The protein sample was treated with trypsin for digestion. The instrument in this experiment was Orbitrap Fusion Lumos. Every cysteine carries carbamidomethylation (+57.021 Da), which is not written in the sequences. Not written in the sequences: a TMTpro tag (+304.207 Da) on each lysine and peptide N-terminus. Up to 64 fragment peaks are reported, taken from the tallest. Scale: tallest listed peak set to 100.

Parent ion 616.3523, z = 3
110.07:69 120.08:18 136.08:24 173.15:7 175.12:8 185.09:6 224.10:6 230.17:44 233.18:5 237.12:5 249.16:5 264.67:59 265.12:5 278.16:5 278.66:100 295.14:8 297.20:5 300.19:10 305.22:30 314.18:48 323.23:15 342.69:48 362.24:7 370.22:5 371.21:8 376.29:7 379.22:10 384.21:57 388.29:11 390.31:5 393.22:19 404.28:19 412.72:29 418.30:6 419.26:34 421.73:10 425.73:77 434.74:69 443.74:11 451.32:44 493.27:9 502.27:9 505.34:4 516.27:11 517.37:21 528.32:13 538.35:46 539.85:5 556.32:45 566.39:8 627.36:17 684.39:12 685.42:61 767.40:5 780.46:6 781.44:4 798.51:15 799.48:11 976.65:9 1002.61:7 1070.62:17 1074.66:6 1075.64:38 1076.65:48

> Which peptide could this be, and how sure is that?
* GGHAGTTYIFSK (prob. 0.99)

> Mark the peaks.
immonium H (110.07), immonium F (120.08), immonium Y (136.08), internal TY-CO (237.12), internal TY (265.12), b3++ (278.66), intact tag (305.22), b4++ (314.18), b5++ (342.69), b1 (362.24), b6-H2O++ (384.21), b6++ (393.22), b2 (419.26), b7-H2O++ (434.74), b7++ (443.74), y1 (451.32), b8-H2O++ (516.27), a3 (528.32), y2 (538.35), b3 (556.32), b4 (627.36), y3 (685.42), b6-H2O (767.40), y4 (798.51)

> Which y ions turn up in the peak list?
y1, y2, y3 and y4.